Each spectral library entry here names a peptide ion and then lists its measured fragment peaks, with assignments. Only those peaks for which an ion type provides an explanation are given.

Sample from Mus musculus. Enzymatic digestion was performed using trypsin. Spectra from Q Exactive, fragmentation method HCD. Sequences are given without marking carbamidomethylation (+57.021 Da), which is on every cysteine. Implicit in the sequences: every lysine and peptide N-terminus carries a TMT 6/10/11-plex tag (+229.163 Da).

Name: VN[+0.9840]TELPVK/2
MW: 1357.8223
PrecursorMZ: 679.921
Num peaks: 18
230.171 100 cleaved tag
301.244 19 a1
329.239 20 b1
376.276 55 y1
444.266 46 b2
475.346 5 y2
545.314 10 b3
572.398 69 y3
646.362 11 a4
656.344 4 b4-H2O
674.357 51 b4
685.482 14 y4
759.446 8 a5
787.441 26 b5
884.493 4 b6
915.572 10 y6
983.563 4 b7
1030.599 5 y7
Confidence: 0.99

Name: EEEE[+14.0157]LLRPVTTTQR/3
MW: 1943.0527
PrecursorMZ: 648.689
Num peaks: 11
112.087 12 imm. R-NH3
158.092 12 y1-NH3
175.119 62 y1
230.170 100 cleaved tag
359.213 8 b1
488.254 9 b2
617.299 18 b3
760.356 22 b4
802.442 25 y7
873.437 15 b5
885.474 7 b13 2+
Confidence: 0.90